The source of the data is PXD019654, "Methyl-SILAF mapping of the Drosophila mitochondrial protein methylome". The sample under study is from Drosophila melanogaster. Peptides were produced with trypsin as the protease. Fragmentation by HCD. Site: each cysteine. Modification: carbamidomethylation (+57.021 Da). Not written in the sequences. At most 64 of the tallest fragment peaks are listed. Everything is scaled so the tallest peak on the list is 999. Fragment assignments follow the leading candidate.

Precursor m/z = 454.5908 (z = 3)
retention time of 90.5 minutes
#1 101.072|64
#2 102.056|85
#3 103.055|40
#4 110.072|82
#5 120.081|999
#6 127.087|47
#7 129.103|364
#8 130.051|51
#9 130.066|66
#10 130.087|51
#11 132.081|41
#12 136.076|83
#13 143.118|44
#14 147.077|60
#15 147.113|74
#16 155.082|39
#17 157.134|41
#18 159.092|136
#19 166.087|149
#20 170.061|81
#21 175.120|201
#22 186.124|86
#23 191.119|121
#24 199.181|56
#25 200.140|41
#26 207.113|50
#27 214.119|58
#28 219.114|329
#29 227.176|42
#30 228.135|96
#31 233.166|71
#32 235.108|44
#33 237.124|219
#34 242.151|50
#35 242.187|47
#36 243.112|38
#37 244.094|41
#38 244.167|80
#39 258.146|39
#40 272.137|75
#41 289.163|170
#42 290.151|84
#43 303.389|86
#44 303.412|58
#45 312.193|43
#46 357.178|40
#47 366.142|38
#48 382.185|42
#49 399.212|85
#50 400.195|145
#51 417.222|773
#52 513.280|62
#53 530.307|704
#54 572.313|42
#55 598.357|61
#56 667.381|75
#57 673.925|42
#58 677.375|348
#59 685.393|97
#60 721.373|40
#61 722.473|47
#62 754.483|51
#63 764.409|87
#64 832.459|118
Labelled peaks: {"175.120": "y1+ +R", "289.163": "y2+ +N", "417.222": "y3+ +Q", "530.307": "y4+ +L", "677.375": "y5+ +F", "764.409": "y6+ +S", "242.187": "b2+ +LK", "598.357": "b5+ +INE", "685.393": "b6+ +S", "832.459": "b7+ +F", "272.137": "y2-NH3+", "399.212": "y3-H2O+", "400.195": "y3-NH3+", "513.280": "y4-NH3+", "667.381": "b6-H2O+", "200.140": "int IN-CO", "207.113": "int SF-CO", "228.135": "int IN", "235.108": "int SF", "242.151": "int LQ", "244.094": "int NE", "357.178": "int INE", "101.072": "Q immonium", "102.056": "E immonium", "120.081": "F immonium"}
Interpretation: LKINESFLQNR
Estimated probability: 98%
Modifications: none
Elemental formula: C60H100N18O18
Explained intensity: 59%
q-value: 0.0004